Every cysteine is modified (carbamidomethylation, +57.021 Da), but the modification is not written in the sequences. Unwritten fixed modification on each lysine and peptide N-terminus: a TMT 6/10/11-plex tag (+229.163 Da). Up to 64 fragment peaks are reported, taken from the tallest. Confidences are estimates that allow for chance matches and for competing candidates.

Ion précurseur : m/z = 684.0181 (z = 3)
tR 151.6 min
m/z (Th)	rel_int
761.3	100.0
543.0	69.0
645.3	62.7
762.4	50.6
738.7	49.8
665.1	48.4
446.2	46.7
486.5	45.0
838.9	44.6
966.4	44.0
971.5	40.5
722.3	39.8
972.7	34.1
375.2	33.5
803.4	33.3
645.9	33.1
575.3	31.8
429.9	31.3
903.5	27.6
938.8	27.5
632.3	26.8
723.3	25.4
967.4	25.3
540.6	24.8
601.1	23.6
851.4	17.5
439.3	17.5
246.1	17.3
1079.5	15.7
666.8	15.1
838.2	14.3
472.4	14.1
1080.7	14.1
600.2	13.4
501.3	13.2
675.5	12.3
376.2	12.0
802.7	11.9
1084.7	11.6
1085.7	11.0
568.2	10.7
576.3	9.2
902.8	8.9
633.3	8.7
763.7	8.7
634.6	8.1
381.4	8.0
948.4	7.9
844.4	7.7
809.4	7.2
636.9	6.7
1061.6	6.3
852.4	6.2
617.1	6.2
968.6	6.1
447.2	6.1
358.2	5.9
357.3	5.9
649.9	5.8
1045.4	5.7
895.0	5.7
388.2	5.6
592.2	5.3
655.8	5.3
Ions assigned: y2 = 246.1; y3 = 375.2; y4 = 446.2; y5 = 575.3; y6 = 722.3; y7 = 851.4; y8 = 966.4; y9 = 1079.5; y9^2+ = 540.6; y11^2+ = 645.3; b2 = 388.2; b3 = 501.3; b4 = 632.3; b5 = 761.3; b7 = 971.5; b8 = 1084.7; b8^2+ = 543.0; b9^2+ = 600.2; b10^2+ = 665.1; b11^2+ = 738.7; b12^2+ = 803.4; b13^2+ = 838.9; b14^2+ = 902.8; b15^2+ = 938.8; y3-17 = 358.2; y8-18 = 948.4; b10-18^2+ = 655.8; y3 13C = 376.2; y4 13C = 447.2; y5 13C = 576.3; b4 13C = 633.3; b5 13C = 762.4; y7 13C = 852.4; y8 13C = 967.4
Best hit: SALMEPILDEFEAEAR
Estimated probability: 99%
Other contenders: -
Chemical formula: C87[13C]4H145N20[15N]O30S; Calculated mass: 2049.0291 Da; Bond coverage: 13 of 15; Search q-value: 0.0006; Measured neutral mass: 2049.032 Da; Cleavage: one end was not made by the enzyme; Order taken from the database: S1-A2, P6-I7

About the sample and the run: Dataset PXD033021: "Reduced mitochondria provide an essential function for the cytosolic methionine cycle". Sample species: Paratrimastix pyriformis. The sample: material: cells; tmt channels: differential centrifugation subcellular fractions (LOPIT). The proteins were cleaved with trypsin. Instrument: Orbitrap Fusion (fragmentation by CID). Fragment m/z values are accurate only to about 0.5.